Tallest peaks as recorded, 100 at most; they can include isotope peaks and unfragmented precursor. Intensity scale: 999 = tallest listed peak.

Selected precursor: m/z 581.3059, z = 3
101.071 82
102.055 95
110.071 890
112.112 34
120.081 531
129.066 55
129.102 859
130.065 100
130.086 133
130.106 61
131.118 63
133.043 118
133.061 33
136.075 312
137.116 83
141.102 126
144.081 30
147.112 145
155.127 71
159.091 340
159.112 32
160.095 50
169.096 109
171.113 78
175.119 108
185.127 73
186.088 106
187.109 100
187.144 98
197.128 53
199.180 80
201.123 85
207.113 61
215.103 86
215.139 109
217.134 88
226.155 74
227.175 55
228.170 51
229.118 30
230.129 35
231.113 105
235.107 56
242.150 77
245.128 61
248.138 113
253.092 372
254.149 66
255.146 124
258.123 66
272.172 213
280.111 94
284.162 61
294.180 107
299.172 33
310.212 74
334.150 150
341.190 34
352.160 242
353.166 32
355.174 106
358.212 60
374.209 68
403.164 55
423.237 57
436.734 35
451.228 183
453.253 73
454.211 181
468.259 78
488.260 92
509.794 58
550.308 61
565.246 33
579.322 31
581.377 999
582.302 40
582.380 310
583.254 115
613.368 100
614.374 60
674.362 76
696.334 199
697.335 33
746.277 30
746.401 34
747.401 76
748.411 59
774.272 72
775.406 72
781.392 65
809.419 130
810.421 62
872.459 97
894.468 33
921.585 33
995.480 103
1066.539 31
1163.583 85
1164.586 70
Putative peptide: HDVVKPAWLLEC[Carbamidomethyl]FK (prob. 99%)
Modifications: carbamidomethylation on C12 | Theoretical neutral mass: 1740.9021 Da | Precursor error: -3.6 ppm | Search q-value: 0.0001 | Protein: DNA ligase 4 (LIG4, P49917) | Taxon: Homo sapiens
Interpreted peaks:
  147.112 y1 +K
  294.180 y2 +F
  454.211 y3 +C[Carbamidomethyl]
  583.254 y4 +E
  696.334 y5 +L
  809.419 y6 +L
  1066.539 y8 +AW
  1163.583 y9 +P
  253.092 b2 +HD
  352.160 b3 +V
  451.228 b4 +V
  579.322 b5 +K
  374.209 b7++ +PA
  129.102 y1-H2O
  130.086 y1-NH3
  565.246 y4-H2O
  334.150 b3-H2O
  355.174 internal PAW
  403.164 internal LEC[Carbamidomethyl]
  468.259 internal PAWL
  102.055 immonium E
  110.071 immonium H
  120.081 immonium F
  133.043 immonium C(cam)
  159.091 immonium W
  130.106 y1-H2O isotope
  160.095 immonium W isotope
  353.166 b3 isotope
  697.335 y5 isotope
  810.421 y6 isotope
  1164.586 y9 isotope

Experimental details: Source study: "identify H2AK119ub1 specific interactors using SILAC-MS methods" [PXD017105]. Source organism: Homo sapiens. SILAC-labelled 293T nuclear extract; pull-down with biotinylated H2A or H2AK119ub1 mononucleosomes on streptavidin beads; light and heavy eluates combined, in-gel digested; nano-LC-MS/MS on Easy nLC 1000 with Q Exactive. Sample details: strain: HEK293T; material: nuclear extract pull-down; extract: mononucleosome pull-down, in-gel digest; bait: H2AK119ub1 mononucleosome and unmodified H2A mononucleosome mixed. The protein sample was treated with trypsin for digestion. The mass spectrometer used was Q Exactive, with HCD as the fragmentation method.